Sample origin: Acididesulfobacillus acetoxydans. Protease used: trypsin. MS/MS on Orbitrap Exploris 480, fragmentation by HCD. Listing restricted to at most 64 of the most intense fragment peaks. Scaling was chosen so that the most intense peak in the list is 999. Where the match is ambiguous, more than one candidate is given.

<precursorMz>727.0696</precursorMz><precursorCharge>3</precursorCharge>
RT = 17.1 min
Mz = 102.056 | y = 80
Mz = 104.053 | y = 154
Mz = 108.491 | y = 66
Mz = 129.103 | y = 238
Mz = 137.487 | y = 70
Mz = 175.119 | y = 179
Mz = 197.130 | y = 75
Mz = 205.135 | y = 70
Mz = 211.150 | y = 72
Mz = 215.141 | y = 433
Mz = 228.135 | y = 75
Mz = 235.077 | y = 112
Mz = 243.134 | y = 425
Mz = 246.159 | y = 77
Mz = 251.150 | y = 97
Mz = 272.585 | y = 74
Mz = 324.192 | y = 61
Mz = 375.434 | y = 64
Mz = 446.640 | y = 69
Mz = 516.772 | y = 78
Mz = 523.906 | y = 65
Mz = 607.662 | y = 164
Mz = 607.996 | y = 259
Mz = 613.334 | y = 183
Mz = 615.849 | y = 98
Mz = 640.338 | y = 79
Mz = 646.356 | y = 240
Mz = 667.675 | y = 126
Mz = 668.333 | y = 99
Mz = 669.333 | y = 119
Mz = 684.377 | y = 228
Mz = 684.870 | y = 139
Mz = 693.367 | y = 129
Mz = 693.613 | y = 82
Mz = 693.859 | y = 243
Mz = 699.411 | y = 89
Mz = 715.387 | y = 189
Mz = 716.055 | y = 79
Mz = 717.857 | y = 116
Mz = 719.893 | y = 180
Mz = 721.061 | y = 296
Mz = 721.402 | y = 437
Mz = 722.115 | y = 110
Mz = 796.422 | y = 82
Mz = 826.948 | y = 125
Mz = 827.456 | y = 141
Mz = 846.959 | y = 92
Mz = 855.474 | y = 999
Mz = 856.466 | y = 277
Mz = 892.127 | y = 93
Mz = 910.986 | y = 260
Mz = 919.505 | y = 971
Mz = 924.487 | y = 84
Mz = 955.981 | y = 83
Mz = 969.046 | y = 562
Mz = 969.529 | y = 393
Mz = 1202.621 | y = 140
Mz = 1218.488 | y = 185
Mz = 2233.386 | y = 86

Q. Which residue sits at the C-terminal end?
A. R (arginine).

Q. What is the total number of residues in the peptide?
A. It contains 19 residues.

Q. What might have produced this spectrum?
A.
* ELVQGTLAHRTEIDEKLAR (0.99)

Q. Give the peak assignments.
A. y1 = 175.12, y2 = 246.16, y10 2+ = 615.85, y11 2+ = 684.38, y12 2+ = 719.89, y14 2+ = 826.95, y15 2+ = 855.47, y16 2+ = 919.51, y16 3+ = 613.33, y17 2+ = 969.05, b2 = 243.13, b16 2+ = 910.99, y7-NH3 = 827.46, y15-NH3 2+ = 846.96, b3-H2O = 324.19, a1 = 102.06, a2 = 215.14, precursor-H2O 3+ = 721.06, precursor-NH3 3+ = 721.40, int(VQ) = 228.14